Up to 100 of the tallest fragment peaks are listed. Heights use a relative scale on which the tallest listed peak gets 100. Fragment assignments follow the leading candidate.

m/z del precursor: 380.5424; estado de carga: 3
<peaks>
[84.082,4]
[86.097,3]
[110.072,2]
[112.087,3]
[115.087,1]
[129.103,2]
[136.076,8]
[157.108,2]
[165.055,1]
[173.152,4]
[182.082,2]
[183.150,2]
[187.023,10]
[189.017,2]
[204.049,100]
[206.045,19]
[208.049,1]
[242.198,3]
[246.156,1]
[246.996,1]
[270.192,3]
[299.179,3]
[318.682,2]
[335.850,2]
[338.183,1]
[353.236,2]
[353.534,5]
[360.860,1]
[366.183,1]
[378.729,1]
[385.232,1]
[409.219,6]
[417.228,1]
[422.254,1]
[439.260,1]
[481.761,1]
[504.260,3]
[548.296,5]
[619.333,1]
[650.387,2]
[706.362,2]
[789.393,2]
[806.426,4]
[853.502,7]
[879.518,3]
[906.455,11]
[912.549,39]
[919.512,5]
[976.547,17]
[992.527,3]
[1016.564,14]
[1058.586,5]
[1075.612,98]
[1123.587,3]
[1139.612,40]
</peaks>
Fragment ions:
182.082 → y1
338.183 → y2
409.219 → y3
318.682 → y5^2
270.192 → b2
417.228 → b3
504.260 → b4
548.296 → y4-NH3
619.333 → y5-NH3
706.362 → y6-NH3
806.426 → y7-CH4SO
919.512 → y8-CH4SO
242.198 → a2
1139.612 → parent
86.097 → immonium L/I
112.087 → immonium R-NH3
136.076 → immonium Y
Peptide matches:
- RLM[Oxidation]SARARY - 90%
Mods: oxidation on M3
Theoretical neutral mass: 1138.6029 Da
Error: +2.1 ppm
Bond coverage: 6 of 8
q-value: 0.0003
Protein's organism: Homo sapiens
Precursor neutral mass: 1138.605 Da
Order not shown by the fragments: R1-L2, A5-R6

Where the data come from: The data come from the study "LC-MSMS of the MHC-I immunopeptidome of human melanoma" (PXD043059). Sample source (organism): Homo sapiens. The sample: extract: MHC class I immunoprecipitated peptides. Enzyme field: none; sample not digested. The experiment used orbitrap as its mass spectrometer.